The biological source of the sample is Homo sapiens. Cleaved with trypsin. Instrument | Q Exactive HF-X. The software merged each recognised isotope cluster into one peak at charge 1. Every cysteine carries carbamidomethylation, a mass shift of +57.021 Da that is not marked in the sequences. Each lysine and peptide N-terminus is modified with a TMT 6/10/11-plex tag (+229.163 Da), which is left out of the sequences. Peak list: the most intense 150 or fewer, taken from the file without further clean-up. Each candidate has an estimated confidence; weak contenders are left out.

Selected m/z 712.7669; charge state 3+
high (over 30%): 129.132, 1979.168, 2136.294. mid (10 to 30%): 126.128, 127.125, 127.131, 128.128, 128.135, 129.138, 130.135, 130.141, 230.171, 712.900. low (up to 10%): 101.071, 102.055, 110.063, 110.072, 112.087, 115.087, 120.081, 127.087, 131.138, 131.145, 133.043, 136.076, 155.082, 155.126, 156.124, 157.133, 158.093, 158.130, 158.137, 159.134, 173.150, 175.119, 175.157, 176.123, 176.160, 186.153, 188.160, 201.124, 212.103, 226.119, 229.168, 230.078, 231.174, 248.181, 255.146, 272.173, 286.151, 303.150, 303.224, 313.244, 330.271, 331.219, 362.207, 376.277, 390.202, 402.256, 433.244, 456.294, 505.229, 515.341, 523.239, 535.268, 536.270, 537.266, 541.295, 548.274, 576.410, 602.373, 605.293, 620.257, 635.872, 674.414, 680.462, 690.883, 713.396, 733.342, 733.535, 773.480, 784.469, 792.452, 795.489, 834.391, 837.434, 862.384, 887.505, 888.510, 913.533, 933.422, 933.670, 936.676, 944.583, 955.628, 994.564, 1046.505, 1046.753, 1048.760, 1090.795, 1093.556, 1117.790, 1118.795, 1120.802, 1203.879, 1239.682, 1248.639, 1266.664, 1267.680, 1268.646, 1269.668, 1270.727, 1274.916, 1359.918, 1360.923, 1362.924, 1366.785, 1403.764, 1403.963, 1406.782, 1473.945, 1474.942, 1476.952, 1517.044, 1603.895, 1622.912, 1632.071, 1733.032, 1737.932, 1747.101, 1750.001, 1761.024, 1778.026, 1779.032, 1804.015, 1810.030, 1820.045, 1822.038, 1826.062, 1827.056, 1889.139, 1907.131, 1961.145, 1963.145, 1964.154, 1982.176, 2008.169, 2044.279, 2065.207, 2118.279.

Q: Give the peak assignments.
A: 376.277 (y1 +K); 733.535 (y2 +K); 1090.795 (y3 +K); 1203.879 (y4 +L); 1274.916 (y5 +A); 1403.963 (y6 +E); 1517.044 (y7 +L); 1632.071 (y8 +D); 1747.101 (y9 +D); 390.202 (b1 +C); 505.229 (b2 +D); 620.257 (b3 +D); 733.342 (b4 +L); 862.384 (b5 +E); 933.422 (b6 +A); 1046.505 (b7 +L); 1403.764 (b8 +K); 1761.024 (b9 +K); 362.207 (a1); 834.391 (a5); 1733.032 (a9); 2136.294 (parent); 102.055 (immonium E); 133.043 (immonium C(cam)); 230.171 (cleaved tag); 126.128 (reporter); 127.125 (reporter); 127.131 (reporter); 128.128 (reporter); 128.135 (reporter); 129.132 (reporter); 129.138 (reporter); 130.135 (reporter); 130.141 (reporter); 131.138 (reporter); 131.145 (reporter); 231.174 (cleaved tag iso1)

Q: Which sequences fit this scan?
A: {"CDDLEALKKK": "99%"}

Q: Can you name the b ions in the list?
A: b1, b2, b3, b4, b5, b6, b7, b8 and b9.

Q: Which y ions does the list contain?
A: y1, y2, y3, y4, y5, y6, y7, y8 and y9.